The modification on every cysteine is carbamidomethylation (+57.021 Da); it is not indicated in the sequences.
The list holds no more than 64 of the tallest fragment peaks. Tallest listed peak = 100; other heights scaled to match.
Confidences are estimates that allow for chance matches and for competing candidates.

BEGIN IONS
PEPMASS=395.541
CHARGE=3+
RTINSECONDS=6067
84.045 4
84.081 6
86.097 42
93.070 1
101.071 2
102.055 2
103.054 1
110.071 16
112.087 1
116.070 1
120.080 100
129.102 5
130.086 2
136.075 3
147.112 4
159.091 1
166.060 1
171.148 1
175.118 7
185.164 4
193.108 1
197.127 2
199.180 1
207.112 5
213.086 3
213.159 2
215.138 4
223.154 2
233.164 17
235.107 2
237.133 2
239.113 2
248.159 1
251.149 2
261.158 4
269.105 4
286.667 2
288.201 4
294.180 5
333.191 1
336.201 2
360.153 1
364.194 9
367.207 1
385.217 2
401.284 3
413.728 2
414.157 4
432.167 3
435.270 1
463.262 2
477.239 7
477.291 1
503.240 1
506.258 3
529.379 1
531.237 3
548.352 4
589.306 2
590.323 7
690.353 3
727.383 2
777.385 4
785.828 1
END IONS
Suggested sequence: FLFSTGFHTK, probability 0.99
Modified residues: none
Bonds covered: 7 of 9
Protein match: ubiquitinyl hydrolase 1 (USP9X, A0A671XWB2)
Taxon: Sparus aurata
Neutral mass: 1183.601 Da
Residues whose order the peaks leave open: F1-L2, G6-F7
Fragment assignments: 84.081 (imm(K-NH3)), 86.097 (imm(L/I)), 110.071 (imm(H)), 116.070 (y2-NH3++), 120.080 (imm(F)), 129.102 (y1-H2O), 130.086 (y1-NH3), 147.112 (y1), 207.112 (int. FS-CO), 233.164 (a2), 235.107 (int. FS), 239.113 (int. HT), 248.159 (y2), 261.158 (b2), 367.207 (y3-H2O), 385.217 (y3), 589.306 (y5), 690.353 (y6), 777.385 (y7)

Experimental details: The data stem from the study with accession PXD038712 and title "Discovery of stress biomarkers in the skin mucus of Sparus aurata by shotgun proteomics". Species sampled: Sparus aurata. Recorded for this sample: material: skin mucus; treatment: repeated net-handling. Proteins were proteolysed with trypsin. Mass spectrometer used: Q Exactive.